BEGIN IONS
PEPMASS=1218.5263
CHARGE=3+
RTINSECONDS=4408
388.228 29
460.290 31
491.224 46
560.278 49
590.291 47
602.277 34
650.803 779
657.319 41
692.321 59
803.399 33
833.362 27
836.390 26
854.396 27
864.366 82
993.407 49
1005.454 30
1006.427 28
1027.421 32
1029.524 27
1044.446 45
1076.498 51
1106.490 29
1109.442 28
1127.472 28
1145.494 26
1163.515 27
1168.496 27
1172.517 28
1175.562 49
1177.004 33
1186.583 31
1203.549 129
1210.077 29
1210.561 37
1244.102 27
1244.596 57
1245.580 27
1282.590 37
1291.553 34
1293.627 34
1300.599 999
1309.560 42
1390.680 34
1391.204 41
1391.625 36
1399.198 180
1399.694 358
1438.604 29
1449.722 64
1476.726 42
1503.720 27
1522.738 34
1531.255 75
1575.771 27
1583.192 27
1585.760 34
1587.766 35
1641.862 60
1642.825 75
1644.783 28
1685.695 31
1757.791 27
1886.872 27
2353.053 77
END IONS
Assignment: LGLGFDDDEM[+15.9949]TVEEEKADNEVPPLEGDTEEASR selected as M+1 (very likely, 85%); alternatively other (long shot, 15%)
Modifications: oxidation on M10; Formula: C151H234N38O65S; Calculated mass: 3651.5894 Da; Cleavages seen: 12 of 32; Source protein: Heat shock protein 83 (A0A7M7J988); Protein's organism: Nasonia vitripennis
Peaks accounted for:
* 602.277 = y11 2+
* 650.803 = y12 2+
* 692.321 = y6
* 833.362 = b8
* 864.366 = y8
* 993.407 = y9
* 1106.490 = y10
* 1109.442 = b10
* 1127.472 = b20 2+
* 1163.515 = y21-H2O 2+
* 1168.496 = b21-NH3 2+
* 1172.517 = y21 2+
* 1177.004 = b21 2+
* 1203.549 = y11
* 1282.590 = y12-H2O
* 1291.553 = b12-H2O
* 1300.599 = y12
* 1309.560 = b12
* 1438.604 = b13
* 1757.791 = y16

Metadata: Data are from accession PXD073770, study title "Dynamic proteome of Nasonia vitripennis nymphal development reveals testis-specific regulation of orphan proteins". The sample material stems from Nasonia vitripennis. Proteins were proteolysed with trypsin. The instrument was Q Exactive HF.